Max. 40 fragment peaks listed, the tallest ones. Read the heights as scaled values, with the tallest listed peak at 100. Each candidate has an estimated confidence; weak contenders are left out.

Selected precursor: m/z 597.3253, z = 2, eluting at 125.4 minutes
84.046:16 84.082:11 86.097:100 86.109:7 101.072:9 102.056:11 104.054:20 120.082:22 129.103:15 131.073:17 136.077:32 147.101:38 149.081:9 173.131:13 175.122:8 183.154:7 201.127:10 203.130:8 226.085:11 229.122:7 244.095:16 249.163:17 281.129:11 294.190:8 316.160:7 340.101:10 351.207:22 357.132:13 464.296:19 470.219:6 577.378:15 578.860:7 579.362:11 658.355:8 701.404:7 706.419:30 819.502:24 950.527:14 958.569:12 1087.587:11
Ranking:
#1 ENMLEILGFK (confidence 99%)
Calculated monoisotopic mass: 1192.6162 Da
Precursor mass error: +16.6 ppm
Protein match: Double-stranded RNA-binding protein Staufen homolog 1 (STAU1, O95793)
Location: 346-355
Taxon: Homo sapiens
Termini: one end was not made by the enzyme
Matched peaks:
84.046 16 Imm-E-H2O
84.082 11 Imm-K-NH3
86.097 100 Imm-L/I
86.109 7 unknown
101.072 9 unknown
102.056 11 a1
104.054 20 Imm-M
120.082 22 Imm-F
129.103 15 y1-H2O
131.073 17 unknown
136.077 32 unknown
147.101 38 unknown
149.081 9 unknown
173.131 13 unknown
175.122 8 unknown
183.154 7 unknown
201.127 10 unknown
203.130 8 unknown
226.085 11 b2-H2O
229.122 7 unknown
244.095 16 b2
249.163 17 unknown
281.129 11 unknown
294.190 8 y2
316.160 7 unknown
340.101 10 unknown
351.207 22 y3
357.132 13 b3-H2O
464.296 19 y4
470.219 6 b4-H2O
577.378 15 y5
578.860 7 unknown
579.362 11 unknown
658.355 8 unknown
701.404 7 unknown
706.419 30 y6
819.502 24 y7
950.527 14 unknown
958.569 12 unknown
1087.587 11 unknown

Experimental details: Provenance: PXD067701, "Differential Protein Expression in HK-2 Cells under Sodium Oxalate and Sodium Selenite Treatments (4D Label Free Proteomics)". The sample analysed here came from Homo sapiens. Experimental condition: strain: HK-2; material: cells. Digest: trypsin. MS2 spectra: HCD, acquired on Q Exactive.